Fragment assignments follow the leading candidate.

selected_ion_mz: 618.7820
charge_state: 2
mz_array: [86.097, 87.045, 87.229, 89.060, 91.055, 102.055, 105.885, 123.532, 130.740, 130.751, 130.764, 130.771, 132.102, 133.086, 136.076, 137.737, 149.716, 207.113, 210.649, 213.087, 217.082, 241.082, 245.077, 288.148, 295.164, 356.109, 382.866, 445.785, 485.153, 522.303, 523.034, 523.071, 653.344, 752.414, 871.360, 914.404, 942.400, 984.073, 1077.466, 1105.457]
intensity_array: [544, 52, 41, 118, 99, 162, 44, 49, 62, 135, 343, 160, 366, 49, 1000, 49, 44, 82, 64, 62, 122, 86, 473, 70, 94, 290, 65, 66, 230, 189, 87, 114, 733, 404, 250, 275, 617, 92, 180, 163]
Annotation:
132.102	y1
295.164	y2
522.303	y4
653.344	y5
752.414	y6
241.082	b2
356.109	b3
485.153	b4
871.360	b7
942.400	b8
1105.457	b9
213.087	a2
914.404	a8
1077.466	a9
217.082	internal ED-28
245.077	internal ED
288.148	internal MR
86.097	imm. L/I
102.055	imm. E
136.076	imm. Y
Match: (pyro)-QEDEVMRAYL - 99%
Modifications: cyclisation to pyroglutamate on the N-terminus; Monoisotopic mass: 1235.5492 Da; Error: +0.2 ppm; Share of listed intensity explained: 78%

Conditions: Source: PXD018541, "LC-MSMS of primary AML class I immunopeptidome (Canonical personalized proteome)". The analysed material came from Homo sapiens. Sample details: material: leukemic blasts; clinical group: acute myeloid leukemia; extract: MHC class I peptides. Protease treatment was omitted before the peptides were measured. Measured on Q Exactive HF.